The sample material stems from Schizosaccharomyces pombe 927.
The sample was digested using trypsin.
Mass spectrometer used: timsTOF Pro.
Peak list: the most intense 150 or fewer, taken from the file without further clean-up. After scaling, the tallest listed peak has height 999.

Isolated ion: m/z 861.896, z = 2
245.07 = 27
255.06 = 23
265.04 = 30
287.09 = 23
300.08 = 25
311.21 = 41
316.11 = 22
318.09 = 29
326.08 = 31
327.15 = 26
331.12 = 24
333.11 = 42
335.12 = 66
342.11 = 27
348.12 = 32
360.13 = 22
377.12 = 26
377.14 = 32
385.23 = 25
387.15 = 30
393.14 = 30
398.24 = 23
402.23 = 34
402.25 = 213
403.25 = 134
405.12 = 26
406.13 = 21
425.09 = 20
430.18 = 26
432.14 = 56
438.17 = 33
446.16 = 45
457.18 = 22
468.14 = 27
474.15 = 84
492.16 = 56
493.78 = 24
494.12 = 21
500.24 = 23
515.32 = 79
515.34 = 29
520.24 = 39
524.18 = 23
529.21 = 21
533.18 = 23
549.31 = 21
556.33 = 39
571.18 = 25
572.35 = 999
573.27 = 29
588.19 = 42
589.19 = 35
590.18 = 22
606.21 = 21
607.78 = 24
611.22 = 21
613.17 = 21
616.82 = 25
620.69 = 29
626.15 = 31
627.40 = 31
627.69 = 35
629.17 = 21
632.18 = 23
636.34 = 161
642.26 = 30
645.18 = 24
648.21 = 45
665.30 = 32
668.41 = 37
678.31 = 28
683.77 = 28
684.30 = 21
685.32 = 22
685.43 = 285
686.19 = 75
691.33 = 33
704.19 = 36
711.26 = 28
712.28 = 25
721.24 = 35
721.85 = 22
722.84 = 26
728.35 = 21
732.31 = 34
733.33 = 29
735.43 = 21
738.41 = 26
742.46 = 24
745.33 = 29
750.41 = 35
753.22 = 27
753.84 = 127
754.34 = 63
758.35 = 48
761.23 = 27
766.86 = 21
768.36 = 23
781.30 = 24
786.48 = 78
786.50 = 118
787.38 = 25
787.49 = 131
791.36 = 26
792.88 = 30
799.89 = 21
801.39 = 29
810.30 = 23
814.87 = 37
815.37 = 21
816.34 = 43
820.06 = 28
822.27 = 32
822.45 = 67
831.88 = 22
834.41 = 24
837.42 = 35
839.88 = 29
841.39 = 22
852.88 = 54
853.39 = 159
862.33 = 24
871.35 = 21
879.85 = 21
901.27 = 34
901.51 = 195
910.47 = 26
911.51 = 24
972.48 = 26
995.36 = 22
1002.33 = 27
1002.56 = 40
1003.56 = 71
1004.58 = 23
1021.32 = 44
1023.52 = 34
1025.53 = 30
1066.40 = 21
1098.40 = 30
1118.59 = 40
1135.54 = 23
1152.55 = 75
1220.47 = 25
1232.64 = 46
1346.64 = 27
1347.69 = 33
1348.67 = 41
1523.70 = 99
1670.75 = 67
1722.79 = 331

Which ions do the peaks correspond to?
402.25 [y3], 572.35 [y5], 685.43 [y6], 786.48 [y7], 901.51 [y8], 1002.56 [y9], 1346.64 [y12], 492.16 [b5], 822.27 [b8], 668.41 [y6-NH3], 722.84 [y13-NH3^2+], 474.15 [b5-H2O], 588.19 [b6-H2O], 1021.32 [b10-NH3], 853.39 [precursor-NH3^2+], 331.12 [int(NDT)], 398.24 [int(LGIN)], 405.12 [int(SSDD)], 432.14 [int(SDDN)]

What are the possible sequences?
1) SSSDDNDTDTLGINLR | 99%

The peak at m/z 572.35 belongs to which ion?
Identity of m/z 572.35: y5 - the last 5 residues (GINLR), charge 1+.